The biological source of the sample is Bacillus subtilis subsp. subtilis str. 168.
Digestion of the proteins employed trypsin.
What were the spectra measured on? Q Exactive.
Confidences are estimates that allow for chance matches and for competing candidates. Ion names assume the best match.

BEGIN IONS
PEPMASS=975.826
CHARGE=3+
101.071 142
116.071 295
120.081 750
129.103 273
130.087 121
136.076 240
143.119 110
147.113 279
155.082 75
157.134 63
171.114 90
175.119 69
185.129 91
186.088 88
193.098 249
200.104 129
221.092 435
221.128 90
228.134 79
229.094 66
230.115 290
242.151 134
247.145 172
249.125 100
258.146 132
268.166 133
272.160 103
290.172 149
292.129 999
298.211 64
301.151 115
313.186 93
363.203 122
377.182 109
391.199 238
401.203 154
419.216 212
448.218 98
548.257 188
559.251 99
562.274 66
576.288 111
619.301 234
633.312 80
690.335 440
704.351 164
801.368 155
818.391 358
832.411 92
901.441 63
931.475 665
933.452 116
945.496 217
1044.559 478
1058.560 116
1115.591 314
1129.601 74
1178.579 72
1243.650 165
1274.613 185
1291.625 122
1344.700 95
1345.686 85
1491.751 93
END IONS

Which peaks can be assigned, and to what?
147.113: y1 +K, 290.172: y2 +E(+14.02), 419.216: y3 +E, 548.257: y4 +E, 619.301: y5 +A, 690.335: y6 +A, 818.391: y7 +Q, 931.475: y8 +L, 1044.559: y9 +I, 1115.591: y10 +A, 1243.650: y11 +Q, 1344.700: y12 +T, 1491.751: y13 +F, 221.092: b2 +GY, 292.129: b3 +A, 391.199: b4 +V, 448.218: b5 +G, 576.288: b6 +Q, 1178.579: b11, 1291.625: b12 +L, 129.103: y1-H2O, 130.087: y1-NH3, 272.160: y2-H2O, 401.203: y3-H2O, 301.151: y5-H2O^2+, 801.368: y7-NH3, 559.251: b6-NH3, 933.452: b9-NH3, 1274.613: b12-NH3, 193.098: a2, 363.203: a4, 143.119: int. AV-CO, 157.134: int. AI-CO, 171.114: int. AV, 185.129: int. AI, 186.088: int. GQ, 200.104: int. QA, 221.128: int. FT-CO, 228.134: int. NL, 229.094: int. NN, 230.115: int. TQ, 242.151: int. LQ, 249.125: int. FT, 298.211: int. AIL, 313.186: int. QAI, 377.182: int. FTQ, 101.071: immonium Q, 120.081: immonium F, 136.076: immonium Y

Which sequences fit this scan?
GYAVGQFNLNNLE(+14.02)FTQAILQAAEEE(+14.02)K - fairly confident

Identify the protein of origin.
Probable fructose-bisphosphate aldolase (fbaA, P13243), residues 17 to 42.

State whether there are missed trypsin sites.
Missed sites: 0.

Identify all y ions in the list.
y1, y2, y3, y4, y5, y6, y7, y8, y9, y10, y11, y12 and y13.